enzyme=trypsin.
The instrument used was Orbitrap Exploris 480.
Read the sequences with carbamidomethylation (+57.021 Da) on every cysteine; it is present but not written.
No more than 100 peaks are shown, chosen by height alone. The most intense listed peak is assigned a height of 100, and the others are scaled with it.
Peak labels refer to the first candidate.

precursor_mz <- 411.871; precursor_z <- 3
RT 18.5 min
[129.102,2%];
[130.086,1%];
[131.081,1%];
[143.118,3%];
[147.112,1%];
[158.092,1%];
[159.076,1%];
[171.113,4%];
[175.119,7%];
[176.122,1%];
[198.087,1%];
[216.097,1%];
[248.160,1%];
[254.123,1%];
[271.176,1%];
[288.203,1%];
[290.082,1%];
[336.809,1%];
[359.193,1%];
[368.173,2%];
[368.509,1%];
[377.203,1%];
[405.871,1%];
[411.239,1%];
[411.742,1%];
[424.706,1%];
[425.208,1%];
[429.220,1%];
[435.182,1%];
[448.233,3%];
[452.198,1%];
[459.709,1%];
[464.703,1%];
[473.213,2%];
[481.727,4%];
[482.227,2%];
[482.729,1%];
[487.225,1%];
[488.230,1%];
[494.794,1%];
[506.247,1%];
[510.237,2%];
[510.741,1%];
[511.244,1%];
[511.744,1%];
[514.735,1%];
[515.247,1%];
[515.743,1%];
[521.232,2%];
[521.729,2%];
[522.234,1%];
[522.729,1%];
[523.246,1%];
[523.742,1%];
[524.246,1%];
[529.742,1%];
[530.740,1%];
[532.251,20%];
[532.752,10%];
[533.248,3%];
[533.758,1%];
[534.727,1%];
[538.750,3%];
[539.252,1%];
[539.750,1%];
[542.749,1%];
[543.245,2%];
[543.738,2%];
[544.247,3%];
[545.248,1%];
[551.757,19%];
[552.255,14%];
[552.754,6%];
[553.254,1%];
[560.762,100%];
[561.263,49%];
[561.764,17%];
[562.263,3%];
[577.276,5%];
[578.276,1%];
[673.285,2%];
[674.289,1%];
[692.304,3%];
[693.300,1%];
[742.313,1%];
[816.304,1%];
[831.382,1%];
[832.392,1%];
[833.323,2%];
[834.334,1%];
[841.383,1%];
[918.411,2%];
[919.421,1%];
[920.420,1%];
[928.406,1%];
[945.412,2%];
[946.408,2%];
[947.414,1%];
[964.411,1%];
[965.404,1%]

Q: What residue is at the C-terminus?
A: R = arginine.

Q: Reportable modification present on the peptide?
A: None to report.

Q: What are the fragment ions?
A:
- 175.119: y1 +R
- 288.203: y2 +I
- 448.233: y3 +C
- 577.276: y4 +E
- 692.304: y5 +D
- 424.706: y6++ +R
- 481.727: y7++ +N
- 532.251: y8++ +T
- 560.762: y9++ +G
- 171.113: b2 +LG
- 946.408: b8
- 158.092: y1-NH3
- 271.176: y2-NH3
- 831.382: y6-NH3
- 945.412: y7-NH3
- 473.213: y7-NH3++
- 523.246: y8-H2O++
- 523.742: y8-NH3++
- 551.757: y9-H2O++
- 464.703: b8-H2O++
- 143.118: a2
- 918.411: a8
- 405.871: p-H2O+++
- 131.081: internal GT-CO
- 159.076: internal GT
- 198.087: internal TN-H2O
- 216.097: internal TN
- 290.082: internal EC
- 429.220: internal GTNR
- 487.225: internal TNRD
- 176.122: y1 isotope
- 425.208: y6++ isotope
- 482.227: y7++ isotope
- 482.729: y7++ 2nd isotope
- 524.246: y8-NH3++ isotope
- 532.752: y8++ isotope
- 552.255: y9-H2O++ isotope
- 552.754: y9-H2O++ 2nd isotope
- 553.254: y9-H2O++ 3rd isotope
- 561.263: y9++ isotope
- 561.764: y9++ 2nd isotope
- 562.263: y9++ 3rd isotope
- 578.276: y4 isotope
- 832.392: y6-NH3 isotope
- 919.421: a8 isotope
- 920.420: a8 2nd isotope
- 947.414: b8 isotope

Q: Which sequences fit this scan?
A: {"LGTNRDECIR": "very strong"}

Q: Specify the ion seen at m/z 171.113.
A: m/z 171.113 is identified as b2, representing the first 2 residues (LG), charge 1+.

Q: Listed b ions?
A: b2 and b8.